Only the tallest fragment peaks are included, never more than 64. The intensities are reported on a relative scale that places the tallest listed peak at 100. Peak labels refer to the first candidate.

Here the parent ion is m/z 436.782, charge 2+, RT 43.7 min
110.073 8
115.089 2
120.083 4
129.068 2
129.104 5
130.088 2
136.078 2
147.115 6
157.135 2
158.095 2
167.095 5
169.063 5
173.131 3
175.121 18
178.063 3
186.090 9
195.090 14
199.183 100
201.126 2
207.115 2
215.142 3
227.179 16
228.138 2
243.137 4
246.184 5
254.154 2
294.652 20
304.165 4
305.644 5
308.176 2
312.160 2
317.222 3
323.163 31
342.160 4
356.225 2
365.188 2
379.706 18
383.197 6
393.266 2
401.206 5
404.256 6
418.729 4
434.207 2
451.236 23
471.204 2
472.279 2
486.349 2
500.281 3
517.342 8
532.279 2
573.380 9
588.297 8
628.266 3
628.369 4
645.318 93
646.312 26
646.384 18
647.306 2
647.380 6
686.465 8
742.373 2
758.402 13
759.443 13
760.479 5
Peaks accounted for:
y1 +K	147.115
y2 +V	246.184
y3 +A	317.222
y4 +S	404.256
y5 +L	517.342
y6 +E	646.384
b2 +II	227.179
b3 +E	356.225
y1-H2O	129.104
y1-NH3	130.088
y6-H2O	628.369
a2	199.183
internal-ELSA	401.206
Best hit: IIELSAVK
Conf.: almost certain, 99%
Other candidates: none
PTMs: none
Explained intensity: 30%
Backbone bonds with an ion: 6 of 7
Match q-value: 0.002

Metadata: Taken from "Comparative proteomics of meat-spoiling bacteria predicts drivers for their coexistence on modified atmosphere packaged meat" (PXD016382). Sample details: material: bacterial cells; medium: meat simulation medium; time: exponential growth phase. Proteolytic enzyme: trypsin. For these measurements the instrument was Q Exactive HF-X and fragmentation was done by HCD.